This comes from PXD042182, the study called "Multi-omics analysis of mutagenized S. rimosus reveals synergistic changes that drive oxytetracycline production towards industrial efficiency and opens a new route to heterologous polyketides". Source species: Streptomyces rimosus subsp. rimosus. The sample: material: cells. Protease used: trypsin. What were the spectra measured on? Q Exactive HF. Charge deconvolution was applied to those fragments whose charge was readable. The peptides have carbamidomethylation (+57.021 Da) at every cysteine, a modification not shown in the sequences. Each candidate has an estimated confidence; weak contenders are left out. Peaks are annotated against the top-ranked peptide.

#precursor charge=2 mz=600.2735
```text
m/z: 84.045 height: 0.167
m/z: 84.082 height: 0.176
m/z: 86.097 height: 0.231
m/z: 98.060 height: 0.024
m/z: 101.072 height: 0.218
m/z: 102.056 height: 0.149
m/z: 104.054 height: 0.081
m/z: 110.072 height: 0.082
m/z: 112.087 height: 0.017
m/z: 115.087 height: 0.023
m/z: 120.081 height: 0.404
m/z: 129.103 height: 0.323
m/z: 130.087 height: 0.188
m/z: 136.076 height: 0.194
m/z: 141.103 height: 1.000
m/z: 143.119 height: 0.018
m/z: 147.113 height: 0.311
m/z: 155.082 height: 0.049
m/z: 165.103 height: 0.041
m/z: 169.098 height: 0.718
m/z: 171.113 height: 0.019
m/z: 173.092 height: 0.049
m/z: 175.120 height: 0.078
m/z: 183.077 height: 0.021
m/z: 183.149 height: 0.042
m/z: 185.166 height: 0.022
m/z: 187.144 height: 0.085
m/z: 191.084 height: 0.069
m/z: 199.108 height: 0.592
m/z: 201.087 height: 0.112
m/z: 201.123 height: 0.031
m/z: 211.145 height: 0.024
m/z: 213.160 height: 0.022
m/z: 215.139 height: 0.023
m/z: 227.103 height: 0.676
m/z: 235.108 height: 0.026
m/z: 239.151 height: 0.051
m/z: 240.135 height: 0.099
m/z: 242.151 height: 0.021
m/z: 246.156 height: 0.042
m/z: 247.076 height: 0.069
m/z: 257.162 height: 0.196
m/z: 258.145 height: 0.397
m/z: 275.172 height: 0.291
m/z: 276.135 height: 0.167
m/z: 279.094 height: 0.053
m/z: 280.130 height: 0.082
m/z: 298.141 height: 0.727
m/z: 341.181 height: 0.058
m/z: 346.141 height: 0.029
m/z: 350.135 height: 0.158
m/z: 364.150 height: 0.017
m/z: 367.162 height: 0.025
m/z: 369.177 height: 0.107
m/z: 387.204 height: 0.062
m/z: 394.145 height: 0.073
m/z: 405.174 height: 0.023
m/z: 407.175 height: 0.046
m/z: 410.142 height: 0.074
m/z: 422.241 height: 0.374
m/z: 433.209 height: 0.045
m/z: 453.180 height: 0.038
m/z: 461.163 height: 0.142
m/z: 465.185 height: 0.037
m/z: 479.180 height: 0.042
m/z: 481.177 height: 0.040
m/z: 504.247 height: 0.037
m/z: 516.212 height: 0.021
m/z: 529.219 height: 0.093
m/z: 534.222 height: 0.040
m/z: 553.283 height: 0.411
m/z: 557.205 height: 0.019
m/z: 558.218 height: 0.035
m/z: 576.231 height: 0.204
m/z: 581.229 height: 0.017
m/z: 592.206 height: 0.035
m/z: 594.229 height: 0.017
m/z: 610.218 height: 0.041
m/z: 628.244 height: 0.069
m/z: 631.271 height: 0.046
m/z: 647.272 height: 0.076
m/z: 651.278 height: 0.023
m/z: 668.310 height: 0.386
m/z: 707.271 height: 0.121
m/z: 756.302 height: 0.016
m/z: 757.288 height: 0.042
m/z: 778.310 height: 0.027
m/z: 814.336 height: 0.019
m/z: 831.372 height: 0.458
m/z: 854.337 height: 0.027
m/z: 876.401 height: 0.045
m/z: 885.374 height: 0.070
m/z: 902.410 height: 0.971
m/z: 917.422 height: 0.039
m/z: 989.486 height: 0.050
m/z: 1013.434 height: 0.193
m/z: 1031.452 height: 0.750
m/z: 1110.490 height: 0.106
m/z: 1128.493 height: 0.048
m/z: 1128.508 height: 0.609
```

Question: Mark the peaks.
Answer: 147.11 is y1 +K, 275.17 is y2 +Q, 422.24 is y3 +F, 553.28 is y4 +M, 668.31 is y5 +D, 831.37 is y6 +Y, 902.41 is y7 +A, 1031.45 is y8 +E, 1128.51 is y9 +P, 169.10 is b2 +AP, 298.14 is b3 +E, 369.18 is b4 +A, 647.27 is b6 +YD, 778.31 is b7 +M, 129.10 is y1-H2O, 130.09 is y1-NH3, 257.16 is y2-H2O, 258.15 is y2-NH3, 651.28 is y5-NH3, 1013.43 is y8-H2O, 1110.49 is y9-H2O, 280.13 is b3-H2O, 141.10 is a2, 341.18 is a4, 173.09 is internal EA-CO, 183.08 is internal EA-H2O, 199.11 is internal PE-CO, 201.09 is internal EA, 227.10 is internal PE, 235.11 is internal AY, 247.08 is internal DM, 276.14 is internal FQ, 346.14 is internal EAY-H2O, 350.14 is internal AYD, 364.15 is internal EAY, 394.15 is internal DMF, 407.18 is internal MFQ, 410.14 is internal YDM, 479.18 is internal EAYD, 481.18 is internal AYDM, 557.21 is internal YDMF, 576.23 is internal PEAYD, 707.27 is internal PEAYDM, 84.05 is E-H2O immonium, 84.08 is K-NH3 immonium, 101.07 is Q immonium, 102.06 is E immonium, 104.05 is M immonium, 120.08 is F immonium, 136.08 is Y immonium

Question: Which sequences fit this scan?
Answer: APEAYDMFQK
How sure: very strong